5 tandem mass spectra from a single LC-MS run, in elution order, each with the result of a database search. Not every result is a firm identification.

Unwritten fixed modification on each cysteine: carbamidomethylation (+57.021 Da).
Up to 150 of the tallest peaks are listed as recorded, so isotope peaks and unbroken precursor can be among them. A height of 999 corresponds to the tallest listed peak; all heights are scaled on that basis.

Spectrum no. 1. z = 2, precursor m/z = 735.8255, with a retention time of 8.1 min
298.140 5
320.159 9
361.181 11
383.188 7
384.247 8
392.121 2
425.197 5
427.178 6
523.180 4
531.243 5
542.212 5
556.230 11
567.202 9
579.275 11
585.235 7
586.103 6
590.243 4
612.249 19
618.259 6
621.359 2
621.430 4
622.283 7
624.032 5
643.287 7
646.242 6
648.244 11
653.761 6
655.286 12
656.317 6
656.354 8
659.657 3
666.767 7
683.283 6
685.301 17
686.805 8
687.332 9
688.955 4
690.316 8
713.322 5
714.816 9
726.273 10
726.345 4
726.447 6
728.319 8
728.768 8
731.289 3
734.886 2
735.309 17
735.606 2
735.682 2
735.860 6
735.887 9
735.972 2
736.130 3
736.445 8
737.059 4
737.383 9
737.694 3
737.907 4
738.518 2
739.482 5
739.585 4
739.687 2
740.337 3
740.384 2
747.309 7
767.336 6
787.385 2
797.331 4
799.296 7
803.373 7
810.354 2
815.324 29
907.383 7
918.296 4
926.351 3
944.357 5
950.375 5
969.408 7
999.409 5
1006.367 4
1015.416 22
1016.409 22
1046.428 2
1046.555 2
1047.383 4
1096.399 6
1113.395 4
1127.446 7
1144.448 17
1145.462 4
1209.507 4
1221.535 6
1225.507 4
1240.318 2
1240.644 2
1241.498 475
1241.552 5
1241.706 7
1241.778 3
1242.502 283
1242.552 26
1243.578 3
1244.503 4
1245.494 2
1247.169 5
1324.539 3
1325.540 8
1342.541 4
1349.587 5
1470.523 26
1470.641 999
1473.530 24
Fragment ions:
- y4, 585.235
- y6, 815.324
- y9, 1144.448
- y10, 1241.498
- y11^2, 685.301
- b10, 1209.507
- b11, 1324.539
- y7-H2O, 926.351
- y10-H2O^2, 612.249
- b11-H2O^2, 653.761
- precursor, 1470.641
- internal PEA, 298.140
Peptide candidates:
1) TKPEAEETCYDK (probable, 90%)
Explained intensity: 63%
Measured neutral mass: 1469.636 Da

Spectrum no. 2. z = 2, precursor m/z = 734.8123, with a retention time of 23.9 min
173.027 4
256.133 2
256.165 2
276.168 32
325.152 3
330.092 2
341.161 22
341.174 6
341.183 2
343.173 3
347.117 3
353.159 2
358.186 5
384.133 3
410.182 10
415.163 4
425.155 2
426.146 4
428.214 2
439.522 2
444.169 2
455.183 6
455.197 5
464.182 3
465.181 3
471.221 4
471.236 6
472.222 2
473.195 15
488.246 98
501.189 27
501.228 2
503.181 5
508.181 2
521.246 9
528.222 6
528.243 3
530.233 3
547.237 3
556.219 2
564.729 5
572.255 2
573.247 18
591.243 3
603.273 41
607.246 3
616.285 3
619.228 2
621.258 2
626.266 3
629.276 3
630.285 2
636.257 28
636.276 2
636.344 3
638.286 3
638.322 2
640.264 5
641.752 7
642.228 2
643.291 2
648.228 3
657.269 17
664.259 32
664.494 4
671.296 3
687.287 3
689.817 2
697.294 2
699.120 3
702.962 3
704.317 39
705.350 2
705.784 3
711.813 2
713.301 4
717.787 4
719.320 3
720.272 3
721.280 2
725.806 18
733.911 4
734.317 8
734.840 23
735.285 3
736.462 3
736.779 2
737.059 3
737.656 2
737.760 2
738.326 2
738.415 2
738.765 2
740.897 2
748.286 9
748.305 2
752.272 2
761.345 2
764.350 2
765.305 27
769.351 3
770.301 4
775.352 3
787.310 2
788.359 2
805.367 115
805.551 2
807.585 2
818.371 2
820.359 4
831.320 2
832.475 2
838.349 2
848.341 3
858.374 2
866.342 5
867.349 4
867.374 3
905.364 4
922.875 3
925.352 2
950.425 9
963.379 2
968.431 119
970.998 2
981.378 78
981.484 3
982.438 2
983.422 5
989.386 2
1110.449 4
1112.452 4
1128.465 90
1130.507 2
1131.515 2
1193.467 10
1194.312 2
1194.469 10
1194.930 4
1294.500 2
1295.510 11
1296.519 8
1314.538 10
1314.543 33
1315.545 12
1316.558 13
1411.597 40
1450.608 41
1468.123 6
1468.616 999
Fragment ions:
- y2, 276.168
- y4, 488.246
- y5, 603.273
- y6, 704.317
- y7, 805.367
- y8, 968.431
- y9, 1128.465
- y9^2, 564.729
- y10, 1314.543
- y11, 1411.597
- b3, 341.161
- b4, 501.189
- b5, 664.259
- b6, 765.305
- b7, 866.342
- b8, 981.378
- b10, 1193.467
- b11, 1294.500
- y4-NH3, 471.221
- y6-NH3, 687.287
- y8-H2O, 950.425
- y9-H2O, 1110.449
- y9-NH3^2, 556.219
- y11-H2O^2, 697.294
- b7-H2O, 848.341
- b8-H2O, 963.379
- a4, 473.195
- a5, 636.257
- precursor-H2O^2, 725.806
- precursor, 1468.616
- internal WC, 347.117
- internal PWC, 444.169
- y4-NH3 M+1, 472.222
- b7 M+1, 867.349
- b10 M+1, 1194.469
- y10 M+1, 1315.545
- y10 M+2, 1316.558
Peptide candidates:
1) GPWCYTTDPDTR (confident, 99%)
Explained intensity: 81%
Measured neutral mass: 1467.610 Da

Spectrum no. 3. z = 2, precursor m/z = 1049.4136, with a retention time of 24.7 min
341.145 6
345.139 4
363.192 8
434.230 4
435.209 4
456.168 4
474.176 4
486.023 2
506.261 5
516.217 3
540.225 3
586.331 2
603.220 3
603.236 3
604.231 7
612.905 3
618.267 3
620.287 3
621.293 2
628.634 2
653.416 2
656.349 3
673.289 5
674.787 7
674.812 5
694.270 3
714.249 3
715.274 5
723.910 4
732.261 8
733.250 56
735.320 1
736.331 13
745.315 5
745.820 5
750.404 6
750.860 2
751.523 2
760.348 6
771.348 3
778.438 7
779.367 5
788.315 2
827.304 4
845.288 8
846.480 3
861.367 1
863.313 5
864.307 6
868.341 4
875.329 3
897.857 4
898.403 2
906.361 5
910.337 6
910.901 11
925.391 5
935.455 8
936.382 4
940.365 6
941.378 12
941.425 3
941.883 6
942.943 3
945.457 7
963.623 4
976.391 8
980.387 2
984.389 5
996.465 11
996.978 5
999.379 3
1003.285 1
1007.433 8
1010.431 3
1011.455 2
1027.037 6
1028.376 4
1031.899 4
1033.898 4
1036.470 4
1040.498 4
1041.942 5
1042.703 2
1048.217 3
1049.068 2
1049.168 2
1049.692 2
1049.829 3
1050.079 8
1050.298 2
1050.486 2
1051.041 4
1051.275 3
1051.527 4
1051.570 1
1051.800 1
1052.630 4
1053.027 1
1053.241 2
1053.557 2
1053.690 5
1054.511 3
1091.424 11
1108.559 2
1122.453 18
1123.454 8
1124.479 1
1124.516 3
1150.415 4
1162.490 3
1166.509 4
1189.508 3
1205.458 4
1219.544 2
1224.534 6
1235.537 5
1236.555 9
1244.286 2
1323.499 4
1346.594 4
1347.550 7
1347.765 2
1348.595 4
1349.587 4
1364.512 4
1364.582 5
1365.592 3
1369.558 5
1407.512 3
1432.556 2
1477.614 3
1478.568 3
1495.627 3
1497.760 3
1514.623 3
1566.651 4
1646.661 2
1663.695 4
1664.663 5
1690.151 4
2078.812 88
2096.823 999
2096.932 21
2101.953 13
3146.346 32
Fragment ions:
- y3, 363.192
- y4, 434.230
- y6, 620.287
- y10, 1007.433
- y11, 1122.453
- y12, 1235.537
- y12^2, 618.267
- y14, 1495.627
- y18^2, 941.378
- b4, 345.139
- b5, 474.176
- b6, 603.220
- b7, 732.261
- b8, 863.313
- b9, 976.391
- b10, 1091.424
- b11, 1205.458
- b13, 1407.512
- b14, 1478.568
- y8-H2O, 760.348
- y13-H2O, 1348.595
- y13-H2O^2, 674.787
- y14-H2O, 1477.614
- y16-H2O^2, 868.341
- b5-H2O, 456.168
- b7-H2O, 714.249
- b8-H2O, 845.288
- y6 M+1, 621.293
- y18^2 M+1, 941.883
- y11 M+1, 1123.454
- y13-H2O M+1, 1349.587
Peptide candidates:
1) DTAGEEEMLDNDSADAATDK (possible, 60%)
Measured neutral mass: 2096.813 Da

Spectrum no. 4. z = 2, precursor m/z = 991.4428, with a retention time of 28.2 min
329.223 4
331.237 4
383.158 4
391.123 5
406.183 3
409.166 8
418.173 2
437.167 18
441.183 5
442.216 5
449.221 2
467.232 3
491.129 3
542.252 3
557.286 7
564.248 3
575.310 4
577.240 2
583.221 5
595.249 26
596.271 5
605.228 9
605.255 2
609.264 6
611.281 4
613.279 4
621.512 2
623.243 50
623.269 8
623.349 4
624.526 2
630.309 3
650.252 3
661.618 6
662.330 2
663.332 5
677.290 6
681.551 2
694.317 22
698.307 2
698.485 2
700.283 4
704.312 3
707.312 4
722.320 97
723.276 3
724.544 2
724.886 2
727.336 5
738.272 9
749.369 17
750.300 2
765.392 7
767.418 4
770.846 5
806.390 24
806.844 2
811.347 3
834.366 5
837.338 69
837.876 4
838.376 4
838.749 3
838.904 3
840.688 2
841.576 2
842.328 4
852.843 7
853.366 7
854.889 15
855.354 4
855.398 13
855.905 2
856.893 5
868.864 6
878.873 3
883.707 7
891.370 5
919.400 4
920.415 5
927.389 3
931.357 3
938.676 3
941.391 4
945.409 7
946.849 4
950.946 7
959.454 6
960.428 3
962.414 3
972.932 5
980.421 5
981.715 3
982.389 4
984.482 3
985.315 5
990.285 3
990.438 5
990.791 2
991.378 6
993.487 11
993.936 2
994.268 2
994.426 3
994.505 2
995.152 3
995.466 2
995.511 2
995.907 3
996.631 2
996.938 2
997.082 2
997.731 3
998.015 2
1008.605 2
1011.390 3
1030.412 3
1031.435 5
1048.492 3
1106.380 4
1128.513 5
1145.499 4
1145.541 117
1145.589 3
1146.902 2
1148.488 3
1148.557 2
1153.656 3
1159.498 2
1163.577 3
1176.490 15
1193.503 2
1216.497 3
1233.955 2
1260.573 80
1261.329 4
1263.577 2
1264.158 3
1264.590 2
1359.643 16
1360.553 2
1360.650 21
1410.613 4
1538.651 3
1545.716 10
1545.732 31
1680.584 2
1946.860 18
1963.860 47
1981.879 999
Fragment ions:
- y3, 331.237
- y5, 575.310
- y6, 662.330
- y7, 749.369
- y8, 806.390
- y10, 1048.492
- y11, 1145.541
- y12, 1260.573
- y13, 1359.643
- y14, 1545.732
- y15^2, 854.889
- y16^2, 919.400
- b4, 437.167
- b5, 623.243
- b6, 722.320
- b7, 837.338
- b10, 1176.490
- y5-H2O, 557.286
- y11-NH3, 1128.513
- b5-H2O, 605.228
- b6-H2O, 704.312
- b9-H2O, 1030.412
- b11-NH3, 1216.497
- a5, 595.249
- a6, 694.317
- precursor, 1981.879
- internal YWV, 449.221
- internal YWVD, 564.248
- y15^2 M+1, 855.398
- y15^2 M+2, 855.905
- y13 M+1, 1360.650
Peptide candidates:
1) SGEYWVDPNQGSSEDAIK (probable, 90%)
Explained intensity: 77%
Measured neutral mass: 1980.871 Da

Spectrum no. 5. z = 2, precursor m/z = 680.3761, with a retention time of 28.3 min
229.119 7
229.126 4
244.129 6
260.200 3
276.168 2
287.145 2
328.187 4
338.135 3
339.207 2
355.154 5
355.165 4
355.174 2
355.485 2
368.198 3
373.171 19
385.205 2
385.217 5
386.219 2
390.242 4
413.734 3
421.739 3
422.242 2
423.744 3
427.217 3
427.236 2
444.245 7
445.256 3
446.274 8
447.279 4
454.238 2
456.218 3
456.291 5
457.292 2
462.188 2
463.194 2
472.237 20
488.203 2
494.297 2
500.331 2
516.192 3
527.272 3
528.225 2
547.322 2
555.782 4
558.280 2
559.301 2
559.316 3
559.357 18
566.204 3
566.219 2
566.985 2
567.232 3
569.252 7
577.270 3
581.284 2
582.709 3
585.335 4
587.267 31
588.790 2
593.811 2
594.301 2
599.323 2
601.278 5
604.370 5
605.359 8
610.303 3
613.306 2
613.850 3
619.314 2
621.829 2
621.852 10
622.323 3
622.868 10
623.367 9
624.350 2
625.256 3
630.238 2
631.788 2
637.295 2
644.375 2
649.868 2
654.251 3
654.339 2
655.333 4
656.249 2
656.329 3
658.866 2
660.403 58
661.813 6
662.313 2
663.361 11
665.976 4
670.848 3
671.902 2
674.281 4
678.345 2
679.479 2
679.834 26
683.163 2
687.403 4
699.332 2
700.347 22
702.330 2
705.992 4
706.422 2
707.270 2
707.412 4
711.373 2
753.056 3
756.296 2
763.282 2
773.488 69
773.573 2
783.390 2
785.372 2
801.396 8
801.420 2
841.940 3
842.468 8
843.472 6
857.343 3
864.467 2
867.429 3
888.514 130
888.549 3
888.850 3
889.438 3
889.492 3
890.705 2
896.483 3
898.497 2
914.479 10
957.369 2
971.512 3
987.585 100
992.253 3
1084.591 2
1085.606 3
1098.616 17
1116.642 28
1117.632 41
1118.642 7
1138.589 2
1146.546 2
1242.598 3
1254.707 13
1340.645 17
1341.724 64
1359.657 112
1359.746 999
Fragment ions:
- y2, 276.168
- y4, 446.274
- y5, 559.357
- y6, 660.403
- y7, 773.488
- y8, 888.514
- y9, 987.585
- y9^2, 494.297
- y11^2, 622.868
- b2, 244.129
- b3, 373.171
- b4, 472.237
- b5, 587.267
- b6, 700.347
- b7, 801.396
- b8, 914.479
- b9, 971.512
- b10, 1084.591
- y10-H2O, 1098.616
- y11-H2O^2, 613.850
- b3-H2O, 355.165
- b5-H2O, 569.252
- b7-H2O, 783.390
- b8-H2O, 896.483
- a4, 444.245
- precursor, 1359.746
- internal VDI, 328.187
- y4 M+1, 447.279
- y11^2 M+1, 623.367
Peptide candidates:
1) DKEVDITIGLTR (confident, 99%)
Explained intensity: 71%
Measured neutral mass: 1358.738 Da

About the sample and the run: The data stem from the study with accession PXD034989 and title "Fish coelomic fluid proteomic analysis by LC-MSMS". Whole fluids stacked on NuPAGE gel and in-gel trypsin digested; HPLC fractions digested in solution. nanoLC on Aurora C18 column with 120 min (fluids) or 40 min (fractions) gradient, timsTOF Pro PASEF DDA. Recorded for this sample: organism: Oncorhynchus mykiss. The proteins underwent trypsin digestion. For these measurements the instrument was timsTOF Pro.